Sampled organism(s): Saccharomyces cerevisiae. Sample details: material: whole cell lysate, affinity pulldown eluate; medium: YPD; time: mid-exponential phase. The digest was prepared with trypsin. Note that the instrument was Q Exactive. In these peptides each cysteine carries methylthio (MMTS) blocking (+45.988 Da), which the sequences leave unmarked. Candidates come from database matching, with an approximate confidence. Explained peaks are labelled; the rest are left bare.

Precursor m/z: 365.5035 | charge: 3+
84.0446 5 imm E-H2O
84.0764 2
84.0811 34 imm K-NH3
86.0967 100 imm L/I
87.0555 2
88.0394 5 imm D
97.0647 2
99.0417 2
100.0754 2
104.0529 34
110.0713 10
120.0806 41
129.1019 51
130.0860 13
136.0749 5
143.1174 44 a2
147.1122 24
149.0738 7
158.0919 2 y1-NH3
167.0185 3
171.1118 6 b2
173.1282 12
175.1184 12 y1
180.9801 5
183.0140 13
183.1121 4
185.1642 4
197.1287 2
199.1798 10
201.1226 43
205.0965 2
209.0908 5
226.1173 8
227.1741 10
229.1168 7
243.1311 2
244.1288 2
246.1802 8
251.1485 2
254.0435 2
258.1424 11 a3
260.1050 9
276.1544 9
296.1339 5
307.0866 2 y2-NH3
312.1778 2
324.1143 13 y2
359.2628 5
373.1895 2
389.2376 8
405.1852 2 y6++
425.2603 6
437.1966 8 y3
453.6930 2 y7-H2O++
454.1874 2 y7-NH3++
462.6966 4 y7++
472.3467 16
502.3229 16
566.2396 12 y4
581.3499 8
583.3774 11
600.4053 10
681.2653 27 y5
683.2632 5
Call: GLDKDELCR (near certain)
Modifications: only the fixed ones; Molecular formula: C43H75N13O16S2; Calculated mass: 1093.4896 Da; Precursor mass error: -0.9 ppm; Bonds covered: 7 of 8; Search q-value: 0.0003; Source protein: NAD-specific glutamate dehydrogenase (GDH2, P33327); Species: Saccharomyces cerevisiae; Precursor neutral mass: 1093.489 Da; Order not shown by the fragments: G1-L2